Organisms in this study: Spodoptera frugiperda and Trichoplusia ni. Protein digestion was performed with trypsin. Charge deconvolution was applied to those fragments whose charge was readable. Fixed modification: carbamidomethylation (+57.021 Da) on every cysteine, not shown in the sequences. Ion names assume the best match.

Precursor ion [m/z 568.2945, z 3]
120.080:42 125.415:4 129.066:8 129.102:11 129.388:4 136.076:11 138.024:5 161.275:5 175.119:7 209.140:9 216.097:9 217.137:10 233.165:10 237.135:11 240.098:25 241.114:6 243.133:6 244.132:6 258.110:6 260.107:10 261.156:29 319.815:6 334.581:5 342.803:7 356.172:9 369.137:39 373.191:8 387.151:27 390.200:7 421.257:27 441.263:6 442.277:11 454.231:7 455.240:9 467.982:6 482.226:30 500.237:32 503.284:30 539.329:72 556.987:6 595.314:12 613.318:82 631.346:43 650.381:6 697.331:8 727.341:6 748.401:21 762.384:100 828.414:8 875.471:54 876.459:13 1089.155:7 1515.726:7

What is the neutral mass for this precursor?
1701.862 Da, calculated as (m/z − 1.00728) × 3.

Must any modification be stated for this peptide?
No.

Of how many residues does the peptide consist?
Residues: 14.

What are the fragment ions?
y2 +NK 261.16; y3 +E 390.20; y4 +L 503.28; y5 +Q 631.35; y6 +M 762.38; y7 +L 875.47; b2 +EQ 258.11; b3 +E 387.15; b4 +I 500.24; b5 +I 613.32; b7 +SQ 828.41; y1-H2O 129.10; y2-NH3 244.13; b2-H2O 240.10; b3-H2O 369.14; b4-H2O 482.23; b5-H2O 595.31; SQ internal 216.10; EI internal 243.13; MQ internal 260.11; QLM internal 373.19

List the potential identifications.
EQEIISQLMQLENK (very strong)

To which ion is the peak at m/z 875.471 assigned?
The ion y7 accounts for m/z 875.471: the last 7 residues (LMQLENK), charge 1+.

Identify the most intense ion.
The ion at m/z 762.384 is y6, corresponding to the last 6 residues (MQLENK), charge 1+.

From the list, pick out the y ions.
y2, y3, y4, y5, y6 and y7.

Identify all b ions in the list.
b2, b3, b4, b5 and b7.